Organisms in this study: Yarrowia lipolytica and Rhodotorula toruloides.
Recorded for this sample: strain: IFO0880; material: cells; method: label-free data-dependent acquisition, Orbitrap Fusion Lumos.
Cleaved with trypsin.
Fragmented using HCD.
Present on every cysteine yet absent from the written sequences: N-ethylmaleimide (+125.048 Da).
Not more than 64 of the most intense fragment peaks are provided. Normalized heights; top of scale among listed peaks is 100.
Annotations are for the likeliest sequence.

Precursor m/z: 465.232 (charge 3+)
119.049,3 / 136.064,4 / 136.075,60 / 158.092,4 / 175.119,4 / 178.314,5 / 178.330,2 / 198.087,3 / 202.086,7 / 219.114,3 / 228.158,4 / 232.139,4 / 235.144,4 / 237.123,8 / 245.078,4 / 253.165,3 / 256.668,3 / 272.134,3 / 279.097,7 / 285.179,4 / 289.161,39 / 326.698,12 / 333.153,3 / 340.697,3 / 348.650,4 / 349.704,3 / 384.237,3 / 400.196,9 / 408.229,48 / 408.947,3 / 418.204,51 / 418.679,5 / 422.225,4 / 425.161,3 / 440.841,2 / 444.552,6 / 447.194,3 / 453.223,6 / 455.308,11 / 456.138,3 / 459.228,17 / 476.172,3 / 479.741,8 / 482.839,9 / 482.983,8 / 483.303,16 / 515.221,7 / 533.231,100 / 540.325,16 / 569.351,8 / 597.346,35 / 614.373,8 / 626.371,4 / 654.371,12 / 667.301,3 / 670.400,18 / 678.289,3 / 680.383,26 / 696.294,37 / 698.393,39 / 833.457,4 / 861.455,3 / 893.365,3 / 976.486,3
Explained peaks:
533.23,y5
136.08,immonium Y
418.20,y4
289.16,y3
698.39,b8
696.29,y6
597.35,b7
680.38,b8-18
670.40,a8
459.23,prec-18(3+)
483.30,b5
540.33,b6
455.31,a5
400.20,y4-18
569.35,a7
479.74,b10-18(2+)
515.22,y5-18
279.10,int YD
418.68,y8-18(2+)
245.08,int DE
175.12,y1
833.46,a9
158.09,y1-17
348.65,y6(2+)
422.23,b9-18(2+)
232.14,y2
976.49,b10
272.13,y3-17
253.17,b2-17
861.46,b9
447.19,y9-18(2+)
340.70,b8-18(2+)
349.70,b8(2+)
678.29,y6-18
384.24,b4
Rank 1: LRGGVGGTYDEGGR
Match probability: 99%
Other candidates: nothing close
Mods: none
Chemical formula: C57H92N20O21
Bonds covered: 10 of 13
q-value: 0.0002
Protein: glucan 1,3-beta-glucosidase (FGENESH: predicted gene_4.41, A0A0K3C9I2)
Residues whose order the peaks leave open: L1-G4